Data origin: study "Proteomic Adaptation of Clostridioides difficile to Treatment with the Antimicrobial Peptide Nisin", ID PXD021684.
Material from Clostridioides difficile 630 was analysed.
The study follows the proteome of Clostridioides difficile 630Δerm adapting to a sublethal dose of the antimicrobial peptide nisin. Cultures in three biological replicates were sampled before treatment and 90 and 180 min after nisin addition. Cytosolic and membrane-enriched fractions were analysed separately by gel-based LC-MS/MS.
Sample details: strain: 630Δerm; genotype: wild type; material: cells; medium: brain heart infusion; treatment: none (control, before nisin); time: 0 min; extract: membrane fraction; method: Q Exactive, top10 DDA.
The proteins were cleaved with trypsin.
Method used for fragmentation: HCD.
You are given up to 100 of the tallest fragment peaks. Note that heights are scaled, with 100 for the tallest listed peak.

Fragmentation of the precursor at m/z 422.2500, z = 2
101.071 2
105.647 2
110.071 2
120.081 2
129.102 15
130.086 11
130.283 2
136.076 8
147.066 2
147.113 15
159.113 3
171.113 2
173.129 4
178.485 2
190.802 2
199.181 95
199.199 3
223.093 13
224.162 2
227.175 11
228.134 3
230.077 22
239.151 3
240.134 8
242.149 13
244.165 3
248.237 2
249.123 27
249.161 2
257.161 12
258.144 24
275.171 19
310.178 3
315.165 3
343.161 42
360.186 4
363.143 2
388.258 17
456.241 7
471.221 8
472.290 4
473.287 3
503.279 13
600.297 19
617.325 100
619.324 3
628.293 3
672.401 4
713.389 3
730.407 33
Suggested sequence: LINDLQK (99%)
Modifications: none | Chemical formula: C37H66N10O12 | Bonds covered: 6 of 6 | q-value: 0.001 | Organism: Clostridioides difficile | Observed mass: 842.485 Da | Stretches of unproven order: none
Peak identities: 617.325 y5, 199.181 a2, 343.161 int. IND, 730.407 y6, 258.144 y2-NH3, 230.077 int. ND, 275.171 y2, 600.297 y5-NH3, 388.258 y3, 129.102 y1-H2O, 147.113 y1, 503.279 y4, 242.149 int. LQ, 257.161 y2-H2O, 227.175 b2, 130.086 y1-NH3, 471.221 int. NDLQ, 456.241 b4, 713.389 y6-NH3, 228.134 int. IN, 101.071 imm. Q